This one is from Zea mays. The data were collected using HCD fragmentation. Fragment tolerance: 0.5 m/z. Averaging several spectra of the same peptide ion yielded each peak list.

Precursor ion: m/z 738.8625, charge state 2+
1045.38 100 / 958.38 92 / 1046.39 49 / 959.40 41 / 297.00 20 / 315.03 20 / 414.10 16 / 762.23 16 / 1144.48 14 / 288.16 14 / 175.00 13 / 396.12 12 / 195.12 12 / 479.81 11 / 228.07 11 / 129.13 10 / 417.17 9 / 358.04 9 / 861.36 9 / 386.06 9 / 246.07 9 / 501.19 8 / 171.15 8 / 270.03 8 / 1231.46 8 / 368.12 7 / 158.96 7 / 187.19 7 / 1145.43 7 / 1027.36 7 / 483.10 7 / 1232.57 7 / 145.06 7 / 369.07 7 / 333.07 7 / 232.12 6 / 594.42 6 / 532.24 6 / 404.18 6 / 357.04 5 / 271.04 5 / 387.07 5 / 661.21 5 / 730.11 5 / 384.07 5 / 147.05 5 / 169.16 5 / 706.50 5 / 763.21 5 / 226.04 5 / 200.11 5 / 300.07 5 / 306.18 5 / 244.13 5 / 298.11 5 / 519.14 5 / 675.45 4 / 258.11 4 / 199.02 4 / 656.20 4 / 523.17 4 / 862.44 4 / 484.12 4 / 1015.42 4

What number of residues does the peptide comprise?
It contains 14 residues.

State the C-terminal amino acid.
Arginine, R.

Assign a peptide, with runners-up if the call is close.
SGTSVSPVTEDEIR (99%)

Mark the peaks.
145.06 b2 | 175.00 y1 | 228.07 b3-H2O | 246.07 b3 | 270.03 y2-H2O | 288.16 y2 | 315.03 b4-H2O | 333.07 b4 | 404.18 a5 | 414.10 b5-H2O | 417.17 y3 | 479.81 y8++ | 501.19 b6-H2O | 519.14 b6 | 523.17 y9++ | 532.24 y4 | 661.21 y5 | 762.23 y6 | 763.21 y6 M+1 | 861.36 y7 | 862.44 y7 M+1 | 958.38 y8 | 959.40 y8 M+1 | 1027.36 y9-H2O | 1045.38 y9 | 1046.39 y9 M+1 | 1144.48 y10 | 1145.43 y10 M+1 | 1231.46 y11 | 1232.57 y11 M+1

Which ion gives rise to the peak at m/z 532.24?
m/z 532.24 is due to y4, that is, the last 4 residues (DEIR), charge 1+.

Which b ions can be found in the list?
b2, b3, b4 and b6.